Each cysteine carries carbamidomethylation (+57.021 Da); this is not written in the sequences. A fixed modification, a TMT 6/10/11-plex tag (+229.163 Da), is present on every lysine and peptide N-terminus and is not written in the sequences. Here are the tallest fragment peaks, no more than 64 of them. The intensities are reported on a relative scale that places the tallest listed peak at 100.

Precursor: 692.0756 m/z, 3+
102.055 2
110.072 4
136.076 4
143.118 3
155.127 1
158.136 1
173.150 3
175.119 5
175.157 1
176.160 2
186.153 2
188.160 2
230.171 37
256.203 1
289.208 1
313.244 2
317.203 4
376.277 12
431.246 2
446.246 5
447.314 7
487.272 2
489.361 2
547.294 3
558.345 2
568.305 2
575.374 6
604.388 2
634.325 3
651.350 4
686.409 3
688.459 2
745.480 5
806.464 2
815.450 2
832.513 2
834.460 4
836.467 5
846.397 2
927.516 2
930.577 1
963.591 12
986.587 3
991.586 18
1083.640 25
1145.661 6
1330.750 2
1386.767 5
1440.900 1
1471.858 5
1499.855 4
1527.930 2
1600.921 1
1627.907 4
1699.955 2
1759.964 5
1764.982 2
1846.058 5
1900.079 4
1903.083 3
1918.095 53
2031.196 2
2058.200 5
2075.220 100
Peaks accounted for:
102.055  E immonium
230.171  whole tag
289.208  a1
317.203  b1
376.277  y1
446.246  b2
447.314  y2
547.294  b3
558.345  y3-NH3
575.374  y3
634.325  b4
686.409  p-NH3^3
688.459  y4
745.480  y5
832.513  y6
963.591  a5
986.587  y8
991.586  b5
1083.640  y9
1145.661  b7
1386.767  b10
1440.900  y10
1471.858  a11
1499.855  b11
1527.930  y11
1627.907  b12
Hits:
- SETSKPGPSGLQAK (almost certain)
Mods: only the fixed ones
Chemical formula: C82[13C]12H159N20[15N]3O28
Mass error: +0.5 ppm
Share of listed intensity explained: 42%
Bonds covered: 13 of 13
Protein match: E3 ubiquitin-protein ligase TRIP12 (TRIP12, Q14669)
Position in protein: 285-298
Organism: Homo sapiens

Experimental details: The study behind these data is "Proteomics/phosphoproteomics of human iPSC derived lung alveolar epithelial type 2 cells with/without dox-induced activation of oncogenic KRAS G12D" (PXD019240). The sample analysed here came from Homo sapiens. Experimental condition: strain: iPSC line with NKX2-1 GFP and SFTPC tdTomato reporters; material: iPSC-derived alveolar epithelial type 2 cells; genotype: doxycycline-inducible KRAS G12D in AAVS1; extract: whole proteome; tmt mix: doxycycline vs vehicle. The protease used was trypsin. Spectra from Q Exactive HF-X. Note that fragments of known charge are reported as if singly charged.